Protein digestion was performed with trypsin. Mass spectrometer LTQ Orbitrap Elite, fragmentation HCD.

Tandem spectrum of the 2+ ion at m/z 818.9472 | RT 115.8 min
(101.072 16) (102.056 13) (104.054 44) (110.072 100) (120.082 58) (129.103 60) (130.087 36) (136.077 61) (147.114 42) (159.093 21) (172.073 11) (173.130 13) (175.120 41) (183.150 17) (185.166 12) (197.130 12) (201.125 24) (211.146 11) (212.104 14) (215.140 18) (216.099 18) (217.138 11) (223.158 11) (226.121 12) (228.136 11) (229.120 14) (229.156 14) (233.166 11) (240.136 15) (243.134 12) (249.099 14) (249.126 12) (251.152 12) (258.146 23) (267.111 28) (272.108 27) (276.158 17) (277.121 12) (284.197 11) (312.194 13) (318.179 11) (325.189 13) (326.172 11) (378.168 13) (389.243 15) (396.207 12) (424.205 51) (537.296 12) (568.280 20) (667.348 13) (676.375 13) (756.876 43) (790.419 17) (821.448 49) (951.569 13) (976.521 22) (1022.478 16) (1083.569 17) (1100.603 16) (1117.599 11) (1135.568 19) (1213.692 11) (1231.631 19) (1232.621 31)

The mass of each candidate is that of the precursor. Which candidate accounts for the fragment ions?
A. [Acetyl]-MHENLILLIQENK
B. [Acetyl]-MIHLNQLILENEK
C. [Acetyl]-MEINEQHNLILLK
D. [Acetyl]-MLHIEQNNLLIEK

[Acetyl]-MLHIEQNNLLIEK, labeled D.

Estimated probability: 99%
Peak annotations: 147.114 y1 | 276.158 y2 | 389.243 y3 | 1100.603 y9 | 1213.692 y10 | 424.205 b3 | 537.296 b4 | 1022.478 b8 | 1135.568 b9 | 568.280 b9^2 | 129.103 y1-H2O | 130.087 y1-NH3 | 258.146 y2-H2O | 1083.569 y9-NH3 | 1231.631 b10-NH3 | 396.207 a3 | 101.072 Q immonium | 102.056 E immonium | 104.054 M immonium | 110.072 H immonium